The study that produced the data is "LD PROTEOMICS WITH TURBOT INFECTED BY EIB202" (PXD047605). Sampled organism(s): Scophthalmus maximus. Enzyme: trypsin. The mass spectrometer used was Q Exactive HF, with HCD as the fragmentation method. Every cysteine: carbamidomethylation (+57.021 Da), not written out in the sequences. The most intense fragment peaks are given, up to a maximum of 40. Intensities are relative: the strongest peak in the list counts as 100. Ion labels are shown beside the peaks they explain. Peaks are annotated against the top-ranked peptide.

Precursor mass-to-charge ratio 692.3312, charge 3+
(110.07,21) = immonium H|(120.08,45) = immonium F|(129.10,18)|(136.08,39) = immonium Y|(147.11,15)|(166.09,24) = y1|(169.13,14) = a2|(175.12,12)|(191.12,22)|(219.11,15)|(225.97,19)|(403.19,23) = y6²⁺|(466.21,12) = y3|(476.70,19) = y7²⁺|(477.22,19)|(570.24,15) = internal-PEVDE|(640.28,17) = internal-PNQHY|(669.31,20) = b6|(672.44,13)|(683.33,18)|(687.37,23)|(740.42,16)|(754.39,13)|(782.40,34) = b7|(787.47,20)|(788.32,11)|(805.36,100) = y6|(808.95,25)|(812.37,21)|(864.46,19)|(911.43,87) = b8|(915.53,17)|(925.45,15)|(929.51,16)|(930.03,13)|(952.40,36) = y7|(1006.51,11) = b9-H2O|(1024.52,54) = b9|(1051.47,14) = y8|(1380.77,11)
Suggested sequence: VPEVDEIEIVM(+15.99)PNQHYF (0.99)
Modifications: oxidation on M11 | Molecular formula: C94H139N21O30S | Backbone bonds with an ion: 8 of 16 | Observed mass: 2073.972 Da | Specificity: one end was not made by the enzyme